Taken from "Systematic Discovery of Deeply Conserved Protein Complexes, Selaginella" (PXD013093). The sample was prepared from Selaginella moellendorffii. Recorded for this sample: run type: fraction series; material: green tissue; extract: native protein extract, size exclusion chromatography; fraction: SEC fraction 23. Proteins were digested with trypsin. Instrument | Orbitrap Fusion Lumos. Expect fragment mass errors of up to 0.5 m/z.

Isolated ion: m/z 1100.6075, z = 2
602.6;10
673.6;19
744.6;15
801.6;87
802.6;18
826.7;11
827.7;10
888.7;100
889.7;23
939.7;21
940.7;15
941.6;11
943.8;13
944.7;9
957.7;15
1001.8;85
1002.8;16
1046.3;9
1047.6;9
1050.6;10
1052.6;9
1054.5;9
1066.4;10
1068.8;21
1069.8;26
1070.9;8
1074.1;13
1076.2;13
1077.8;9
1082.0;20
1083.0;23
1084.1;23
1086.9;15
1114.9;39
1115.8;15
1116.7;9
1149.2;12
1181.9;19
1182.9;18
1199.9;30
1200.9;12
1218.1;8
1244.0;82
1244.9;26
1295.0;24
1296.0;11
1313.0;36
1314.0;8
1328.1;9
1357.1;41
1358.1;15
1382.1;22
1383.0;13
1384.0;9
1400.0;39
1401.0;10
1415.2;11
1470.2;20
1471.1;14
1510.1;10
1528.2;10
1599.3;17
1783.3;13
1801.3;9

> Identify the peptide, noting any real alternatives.
QASITTELIEIISGAAALEAAK (very high)

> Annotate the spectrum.
602.6 -> y6 or b6; 673.6 -> y7; 744.6 -> y8; 801.6 -> y9; 802.6 -> y9 M+1; 826.7 -> b8-H2O; 888.7 -> y10; 889.7 -> y10 M+1; 939.7 -> b9-H2O; 957.7 -> b9; 1001.8 -> y11; 1002.8 -> y11 M+1; 1068.8 -> b10-H2O; 1069.8 -> b10-NH3; 1070.9 -> b10-NH3 M+1; 1086.9 -> b10; 1114.9 -> y12; 1115.8 -> y12 M+1; 1181.9 -> b11-H2O; 1199.9 -> b11; 1200.9 -> b11 M+1; 1244.0 -> y13; 1244.9 -> y13 M+1; 1295.0 -> b12-H2O; 1296.0 -> b12-H2O M+1; 1313.0 -> b12; 1314.0 -> b12 M+1; 1357.1 -> y14; 1358.1 -> y14 M+1; 1382.1 -> b13-H2O; 1383.0 -> b13-H2O M+1; 1400.0 -> b13; 1401.0 -> b13 M+1; 1470.2 -> y15; 1471.1 -> y15 M+1; 1510.1 -> b15-H2O; 1528.2 -> b15; 1783.3 -> b18; 1801.3 -> y18

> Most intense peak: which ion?
Identity of m/z 888.7: y10 - the last 10 residues (SGAAALEAAK), charge 1+.